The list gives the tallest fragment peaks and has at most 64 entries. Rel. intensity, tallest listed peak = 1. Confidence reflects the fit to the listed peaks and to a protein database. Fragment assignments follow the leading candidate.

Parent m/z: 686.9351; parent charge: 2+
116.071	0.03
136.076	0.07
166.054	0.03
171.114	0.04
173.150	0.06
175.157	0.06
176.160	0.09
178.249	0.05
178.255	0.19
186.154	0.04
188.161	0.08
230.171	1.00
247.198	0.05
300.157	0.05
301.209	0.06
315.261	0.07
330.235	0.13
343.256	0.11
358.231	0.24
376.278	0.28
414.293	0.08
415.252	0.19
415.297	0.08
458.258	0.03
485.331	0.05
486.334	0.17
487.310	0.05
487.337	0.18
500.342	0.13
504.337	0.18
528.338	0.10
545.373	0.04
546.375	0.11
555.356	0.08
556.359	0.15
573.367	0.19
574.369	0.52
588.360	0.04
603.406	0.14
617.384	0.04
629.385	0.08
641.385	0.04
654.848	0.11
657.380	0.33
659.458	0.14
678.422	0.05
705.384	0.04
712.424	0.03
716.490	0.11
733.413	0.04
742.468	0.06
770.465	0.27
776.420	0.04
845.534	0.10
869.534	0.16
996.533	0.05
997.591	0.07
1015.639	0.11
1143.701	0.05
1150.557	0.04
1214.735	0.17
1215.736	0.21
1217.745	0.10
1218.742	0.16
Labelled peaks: 230.17: cleaved tag, 300.16: internal GIE, 330.24: a1, 358.23: b1, 376.28: y1, 415.25: b2, 487.31: y2-NH3, 500.34: a3, 504.34: y2, 528.34: b3, 603.41: y3, 629.39: a4, 657.38: b4, 678.42: p-NH3 2+, 716.49: y4, 742.47: a5, 770.47: b5, 845.53: y5, 869.53: b6, 997.59: b7, 1015.64: y7
Proposed peptide: (+229.16)-QGIELVQK(+229.16)
Estimated confidence: very strong, 99%
Calculated monoisotopic mass: 1371.8491 Da | Mass error: +4.7 ppm | Matched intensity: 49% | Bond coverage: 7 of 7 | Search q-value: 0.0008 | Precursor neutral mass: 1371.856 Da

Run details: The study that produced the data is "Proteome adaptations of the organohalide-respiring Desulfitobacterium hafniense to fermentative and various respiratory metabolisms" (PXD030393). Organism(s): Desulfitobacterium hafniense DCB-2. Recorded for this sample: strain: DCB-2; material: cells; extract: OFF-Gel peptide fraction; fraction: 06. enzyme=trypsin. Precursors were fragmented using HCD; instrument: Orbitrap Fusion Lumos.